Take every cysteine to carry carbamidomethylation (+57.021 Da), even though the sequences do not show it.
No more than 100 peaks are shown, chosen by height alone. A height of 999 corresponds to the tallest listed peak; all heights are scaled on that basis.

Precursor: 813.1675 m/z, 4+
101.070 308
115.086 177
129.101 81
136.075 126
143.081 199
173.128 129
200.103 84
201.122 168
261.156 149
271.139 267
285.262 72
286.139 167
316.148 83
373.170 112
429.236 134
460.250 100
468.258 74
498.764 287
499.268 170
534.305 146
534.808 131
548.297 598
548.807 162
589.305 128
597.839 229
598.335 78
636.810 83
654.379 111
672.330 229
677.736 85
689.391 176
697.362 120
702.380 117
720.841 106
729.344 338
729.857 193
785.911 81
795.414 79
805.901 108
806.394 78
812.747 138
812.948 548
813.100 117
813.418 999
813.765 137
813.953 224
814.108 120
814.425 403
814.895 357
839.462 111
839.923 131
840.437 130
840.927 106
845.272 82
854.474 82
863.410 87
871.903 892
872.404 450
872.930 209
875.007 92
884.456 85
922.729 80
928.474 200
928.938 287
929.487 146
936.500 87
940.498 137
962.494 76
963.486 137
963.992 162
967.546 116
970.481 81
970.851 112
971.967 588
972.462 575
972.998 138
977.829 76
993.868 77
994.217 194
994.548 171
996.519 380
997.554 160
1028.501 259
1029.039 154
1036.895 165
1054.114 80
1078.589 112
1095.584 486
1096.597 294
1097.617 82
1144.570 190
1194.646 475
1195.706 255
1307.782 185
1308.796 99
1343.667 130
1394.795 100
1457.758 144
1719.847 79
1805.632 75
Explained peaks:
  261.16 y2 +NK
  460.25 y4 +AQ
  589.31 y5 +E
  702.38 y6 +L
  940.50 y8 +TH
  636.81 y11^2+ +QGM(+15.99)
  672.33 y12^2+ +A
  729.34 y13^2+ +N
  871.90 y16^2+ +DGI
  971.97 y18^2+ +SI
  1028.50 y19^2+ +L
  993.87 y28^3+
  795.41 y30^4+ +AQ
  143.08 b2 +AA
  271.14 b3 +Q
  996.52 b10
  498.76 b10^2+
  1095.58 b11 +V
  548.30 b11^2+
  1194.65 b12 +V
  597.84 b12^2+
  654.38 b13^2+ +L
  1394.80 b14 +S
  129.10 y1-H2O
  720.84 y13-NH3^2+
  863.41 y16-NH3^2+
  689.39 b14-NH3^2+
  115.09 a2
  173.13 int. LS-CO
  200.10 int. AQ
  201.12 int. LS
  286.14 int. IGD
  316.15 int. SID
  373.17 int. SIDG
  429.24 int. LSID
  101.07 immonium Q
  499.27 b10^2+ 13C
  598.34 b12^2+ 13C
  872.40 y16^2+ 13C
  972.46 y18^2+ 13C
  1096.60 b11 13C
Candidates:
1. AAQANVRIGDVVLSIDGINAQGM(+15.99)THLEAQNK (99%)
Formula: C136H229N43O47S
Theoretical neutral mass: 3248.6572 Da
Precursor error: -5.0 ppm
Explained intensity: 51%
Bonds covered: 17 of 30
From protein: PDZ and LIM domain protein 5 (PDLIM5, Q96HC4)
Precursor neutral mass: 3248.641 Da
Order taken from the database: A4-D10, D16-I18, Q21-M23, T24-H25, A28-Q29, N30-K31

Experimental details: This one is from Homo sapiens. Digestion enzyme: trypsin. These are HCD spectra.